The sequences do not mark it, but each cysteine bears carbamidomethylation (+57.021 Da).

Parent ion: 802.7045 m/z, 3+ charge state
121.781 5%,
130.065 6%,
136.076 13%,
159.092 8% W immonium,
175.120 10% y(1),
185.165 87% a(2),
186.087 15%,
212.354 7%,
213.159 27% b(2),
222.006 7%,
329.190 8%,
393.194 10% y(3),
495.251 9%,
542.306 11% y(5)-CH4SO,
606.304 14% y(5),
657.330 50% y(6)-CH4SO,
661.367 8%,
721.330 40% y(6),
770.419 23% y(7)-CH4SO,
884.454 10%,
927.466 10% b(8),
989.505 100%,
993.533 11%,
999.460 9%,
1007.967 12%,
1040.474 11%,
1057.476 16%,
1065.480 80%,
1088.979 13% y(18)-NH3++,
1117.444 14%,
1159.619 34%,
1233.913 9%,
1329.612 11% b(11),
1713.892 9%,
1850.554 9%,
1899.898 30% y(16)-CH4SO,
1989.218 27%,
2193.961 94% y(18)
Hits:
- LVDDAERQWTDENIDNVAM(ox)R (strong)
Mass error: -0.0 ppm; Share of listed intensity explained: 51%; Bonds covered: 7 of 19; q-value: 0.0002

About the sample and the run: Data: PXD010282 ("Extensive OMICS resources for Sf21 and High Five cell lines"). The study covers Spodoptera frugiperda and Trichoplusia ni. Sample details: strain: High Five; material: cells; extract: tryptic peptides, high pH reversed-phase prefractionated; method: MaxQuant Andromeda peak list, HCD FTMS. Protease used: trypsin. Charge deconvolution was applied to those fragments whose charge was readable.